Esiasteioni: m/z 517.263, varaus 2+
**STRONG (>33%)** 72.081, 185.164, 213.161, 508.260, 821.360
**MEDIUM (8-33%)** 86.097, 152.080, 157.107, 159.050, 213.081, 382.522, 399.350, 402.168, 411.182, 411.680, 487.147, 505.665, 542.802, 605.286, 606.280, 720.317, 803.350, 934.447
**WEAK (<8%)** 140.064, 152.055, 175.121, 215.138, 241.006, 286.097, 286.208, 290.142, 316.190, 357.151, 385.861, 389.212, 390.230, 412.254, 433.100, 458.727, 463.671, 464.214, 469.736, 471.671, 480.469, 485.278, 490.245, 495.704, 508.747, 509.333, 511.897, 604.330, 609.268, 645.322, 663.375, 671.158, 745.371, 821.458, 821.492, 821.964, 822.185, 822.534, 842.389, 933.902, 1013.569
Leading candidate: VLTDSEVDR - high
Modified residues: none | Formula: C42H72N12O18 | Monoisotopic mass: 1032.5088 Da | Intensity explained: 65% | Bond coverage: 7 of 8 | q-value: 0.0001
Fragment ions: 821.360 -> y7; 213.161 -> b2; 185.164 -> a2; 72.081 -> imm V; 508.260 -> precursor-H2O^2; 605.286 -> y5; 720.317 -> y6; 86.097 -> imm L/I; 934.447 -> y8; 157.107 -> y1-H2O; 411.182 -> y7^2; 803.350 -> y7-H2O; 290.142 -> y2; 389.212 -> y3; 645.322 -> b6; 175.121 -> y1; 286.208 -> a3; 215.138 -> LT internal; 508.747 -> precursor-NH3^2; 458.727 -> y8-H2O^2

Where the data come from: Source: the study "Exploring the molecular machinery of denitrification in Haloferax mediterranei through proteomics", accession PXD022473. Source species: Haloferax mediterranei ATCC 33500. Proteins were proteolysed with trypsin. Tandem mass spectra were obtained by CID.